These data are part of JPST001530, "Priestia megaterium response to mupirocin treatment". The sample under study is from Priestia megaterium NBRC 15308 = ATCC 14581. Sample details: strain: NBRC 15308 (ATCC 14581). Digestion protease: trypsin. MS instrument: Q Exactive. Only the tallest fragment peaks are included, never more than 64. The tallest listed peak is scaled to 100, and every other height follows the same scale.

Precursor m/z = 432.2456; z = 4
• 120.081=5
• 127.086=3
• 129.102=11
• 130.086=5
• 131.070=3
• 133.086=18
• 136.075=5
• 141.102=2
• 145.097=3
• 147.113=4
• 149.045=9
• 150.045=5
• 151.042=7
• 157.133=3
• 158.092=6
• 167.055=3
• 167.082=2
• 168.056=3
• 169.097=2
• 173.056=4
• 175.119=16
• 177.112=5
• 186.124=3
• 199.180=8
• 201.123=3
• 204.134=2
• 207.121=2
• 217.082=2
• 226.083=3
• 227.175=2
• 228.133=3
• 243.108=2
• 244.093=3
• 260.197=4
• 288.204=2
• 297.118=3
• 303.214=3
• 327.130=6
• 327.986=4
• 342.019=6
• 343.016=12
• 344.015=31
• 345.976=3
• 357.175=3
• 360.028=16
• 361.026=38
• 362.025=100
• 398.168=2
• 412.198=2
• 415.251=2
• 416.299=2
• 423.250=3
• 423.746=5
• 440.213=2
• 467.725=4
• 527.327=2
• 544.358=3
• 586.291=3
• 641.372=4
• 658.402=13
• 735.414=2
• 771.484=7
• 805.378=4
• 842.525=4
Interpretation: IIDGATAQNALNQIKR, probability 99%
PTMs: none
Elemental formula: C73H128N24O24
Bonds covered: 8 of 15
Source protein: Dihydrolipoamide acetyltransferase component of pyruvate dehydrogenase complex (pdhC, A0A0B6AUJ8)
Position in protein: 406-421
Measured neutral mass: 1724.953 Da
Annotation:
y1 175.119
y5 658.402
a2 199.180
y6 771.484
y1-NH3 158.092
y5-NH3 641.372
y7 842.525
y4 544.358
y2 303.214
b2 227.175
y3 416.299
y4-NH3 527.327